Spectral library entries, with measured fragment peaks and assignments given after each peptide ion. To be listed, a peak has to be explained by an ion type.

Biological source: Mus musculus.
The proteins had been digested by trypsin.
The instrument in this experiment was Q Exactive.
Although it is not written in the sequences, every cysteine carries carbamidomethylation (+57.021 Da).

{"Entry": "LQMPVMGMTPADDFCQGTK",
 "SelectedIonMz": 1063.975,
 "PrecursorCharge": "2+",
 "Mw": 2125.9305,
 "mz": [101.071, 104.053, 120.081, 129.102, 147.112, 169.134, 189.069, 197.128, 214.154, 225.123, 242.150, 284.124, 305.182, 328.168, 373.191, 385.192, 399.151, 433.239, 546.220, 593.271, 617.277, 740.336, 757.366, 855.357, 970.388, 1086.531, 1138.485, 1239.525, 1427.592, 1558.608],
 "ab": [7, 5, 7, 6, 8, 49, 4, 54, 5, 14, 100, 5, 5, 53, 8, 6, 8, 7, 5, 25, 6, 25, 5, 9, 5, 4, 54, 20, 17, 5],
 "label": ["immonium Q", "immonium M", "immonium F", "y1-H2O", "y1", "int. PV-CO", "int. MG", "int. PV", "a2", "b2-NH3", "b2", "int. PAD", "y3", "int. MPV", "b3", "int. PVMG", "int. PADD", "y4", "int. PADDF", "y5", "int. PVMGMT", "y6", "b7", "y7", "y8", "b10", "y10", "y11", "y13", "y14"]}
Conf.: 99%

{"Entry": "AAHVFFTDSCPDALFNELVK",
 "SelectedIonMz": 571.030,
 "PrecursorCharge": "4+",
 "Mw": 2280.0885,
 "mz": [102.055, 110.072, 120.081, 129.103, 130.086, 133.043, 147.113, 157.133, 185.092, 185.128, 209.103, 213.087, 217.082, 226.082, 237.134, 244.093, 246.180, 248.069, 262.118, 280.141, 284.124, 357.176, 359.264, 373.115, 379.208, 391.161, 479.726, 488.308, 488.728, 498.284, 504.247, 526.277, 585.322, 602.351, 673.346, 749.420, 774.393, 862.502, 889.421, 933.536, 958.441],
 "ab": [3, 21, 100, 12, 10, 27, 16, 10, 6, 6, 3, 29, 5, 2, 5, 11, 7, 2, 7, 28, 13, 10, 6, 4, 19, 14, 2, 2, 2, 2, 7, 14, 2, 12, 10, 22, 5, 2, 4, 4, 4],
 "label": ["immonium E", "immonium H", "immonium F", "y1-H2O", "y1-NH3", "immonium C(cam)", "y1", "int. AL-CO", "int. PD-CO", "int. AL", "int. AH", "int. PD", "int. TD", "int. NE-H2O", "int. HV", "int. NE", "y2", "int. SC", "int. FN", "b3", "int. PDA", "int. NEL", "y3", "int. CPD", "b4", "int. FNE", "b9-H2O++", "y4", "b9++", "a5", "int. LFNE", "b5", "y5-NH3", "y5", "b6", "y6", "b7", "y7", "b8", "y8", "b9-H2O"]}
Conf.: 99%